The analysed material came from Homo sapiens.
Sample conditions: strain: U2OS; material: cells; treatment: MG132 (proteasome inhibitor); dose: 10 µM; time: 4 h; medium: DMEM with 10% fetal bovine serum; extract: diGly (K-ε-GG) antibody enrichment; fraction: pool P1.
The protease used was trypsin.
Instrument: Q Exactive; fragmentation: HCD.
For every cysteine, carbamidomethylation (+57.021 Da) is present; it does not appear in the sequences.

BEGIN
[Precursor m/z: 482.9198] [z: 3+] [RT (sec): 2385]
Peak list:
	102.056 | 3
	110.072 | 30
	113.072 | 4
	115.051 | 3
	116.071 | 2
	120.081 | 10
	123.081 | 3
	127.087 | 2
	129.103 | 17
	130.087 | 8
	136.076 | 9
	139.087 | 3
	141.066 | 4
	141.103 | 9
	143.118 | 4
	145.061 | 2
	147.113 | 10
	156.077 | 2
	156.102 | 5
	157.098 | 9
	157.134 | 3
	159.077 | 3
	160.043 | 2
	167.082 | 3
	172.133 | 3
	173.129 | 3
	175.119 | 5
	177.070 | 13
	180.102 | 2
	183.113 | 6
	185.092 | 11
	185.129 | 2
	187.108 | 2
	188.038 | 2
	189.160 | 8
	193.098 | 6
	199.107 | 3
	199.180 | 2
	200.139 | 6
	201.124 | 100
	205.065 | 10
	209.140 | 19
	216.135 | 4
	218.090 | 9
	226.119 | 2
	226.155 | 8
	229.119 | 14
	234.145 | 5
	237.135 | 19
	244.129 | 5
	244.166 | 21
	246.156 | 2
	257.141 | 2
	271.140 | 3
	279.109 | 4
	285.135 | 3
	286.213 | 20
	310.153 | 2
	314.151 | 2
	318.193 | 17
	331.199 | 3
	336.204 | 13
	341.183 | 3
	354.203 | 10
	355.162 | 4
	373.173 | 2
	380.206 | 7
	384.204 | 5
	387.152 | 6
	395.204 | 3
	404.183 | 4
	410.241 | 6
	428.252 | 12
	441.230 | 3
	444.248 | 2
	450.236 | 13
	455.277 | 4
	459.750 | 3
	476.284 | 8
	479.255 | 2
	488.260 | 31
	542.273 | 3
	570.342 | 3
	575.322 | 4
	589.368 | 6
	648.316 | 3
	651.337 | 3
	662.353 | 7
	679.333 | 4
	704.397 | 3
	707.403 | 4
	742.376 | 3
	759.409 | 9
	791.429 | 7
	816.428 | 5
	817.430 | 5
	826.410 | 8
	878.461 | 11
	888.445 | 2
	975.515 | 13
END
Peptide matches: {"DISGVPSSDLK(+114.04)SK": "99%"}
Calculated mass: 1445.7362 Da
Explained intensity: 36%
Bond coverage: 10 of 12
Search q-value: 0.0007
Order taken from the database: D1-I2, S3-G4
Assigned peaks:
* 129.10 = y1-H2O
* 130.09 = y1-NH3
* 147.11 = y1
* 201.12 = a2
* 216.14 = y2-H2O
* 226.12 = internal SGV-H2O
* 229.12 = b2
* 234.15 = y2
* 244.13 = internal SGV
* 341.18 = internal SGVP
* 355.16 = b4-H2O
* 373.17 = b4
* 387.15 = internal PSSD
* 476.28 = y3
* 479.26 = y8-H2O(2+)
* 488.26 = y8(2+)
* 589.37 = y4
* 704.40 = y5
* 742.38 = internal PSSDLK(+114.04)
* 791.43 = y6
* 878.46 = y7
* 975.52 = y8